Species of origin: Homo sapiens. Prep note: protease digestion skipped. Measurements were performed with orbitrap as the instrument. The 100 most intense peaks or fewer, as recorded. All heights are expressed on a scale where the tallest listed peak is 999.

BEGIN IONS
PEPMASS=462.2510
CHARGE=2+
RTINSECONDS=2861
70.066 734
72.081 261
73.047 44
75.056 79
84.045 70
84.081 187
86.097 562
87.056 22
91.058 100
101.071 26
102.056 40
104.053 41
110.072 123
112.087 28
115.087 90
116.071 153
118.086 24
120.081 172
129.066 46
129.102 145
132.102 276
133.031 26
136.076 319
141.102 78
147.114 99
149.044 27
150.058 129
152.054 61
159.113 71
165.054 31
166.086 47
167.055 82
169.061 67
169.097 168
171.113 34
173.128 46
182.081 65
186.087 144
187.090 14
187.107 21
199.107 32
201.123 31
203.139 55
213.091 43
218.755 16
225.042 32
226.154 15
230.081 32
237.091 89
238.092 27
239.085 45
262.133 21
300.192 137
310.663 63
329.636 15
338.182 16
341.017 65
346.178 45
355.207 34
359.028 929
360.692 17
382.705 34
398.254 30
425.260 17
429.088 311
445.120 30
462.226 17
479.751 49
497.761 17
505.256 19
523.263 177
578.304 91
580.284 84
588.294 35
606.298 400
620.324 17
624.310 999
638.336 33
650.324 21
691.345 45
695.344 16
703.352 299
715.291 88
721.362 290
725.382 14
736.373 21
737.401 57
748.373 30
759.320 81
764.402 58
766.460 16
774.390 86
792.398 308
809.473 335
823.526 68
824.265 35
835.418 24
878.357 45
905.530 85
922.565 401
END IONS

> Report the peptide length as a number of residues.
It has 9 residues.

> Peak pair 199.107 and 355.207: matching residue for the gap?
The spacing of 156.100 matches arginine (R), whose residue mass is 156.101.

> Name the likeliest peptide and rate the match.
TPRGPDPAL (confident)

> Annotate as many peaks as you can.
[(70.066, "imm P"), (86.097, "imm L/I"), (112.087, "imm R-NH3"), (132.102, "y1"), (171.113, "a2"), (199.107, "b2"), (203.139, "y2"), (300.192, "y3"), (338.182, "b3-NH3"), (355.207, "b3"), (523.263, "int PRGPD"), (606.298, "b6-H2O"), (624.310, "b6"), (703.352, "b7-H2O"), (721.362, "b7"), (764.402, "a8"), (774.390, "b8-H2O"), (792.398, "b8")]

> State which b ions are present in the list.
b2, b3, b6, b7 and b8.

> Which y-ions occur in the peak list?
y1, y2 and y3.

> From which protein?
BTB/POZ domain-containing adapter for CUL3-mediated RhoA degradation protein 1 (KCTD13, Q8WZ19), residues 271 to 279.

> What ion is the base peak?
The ion b6 accounts for m/z 624.310: the first 6 residues (TPRGPD), charge 1+.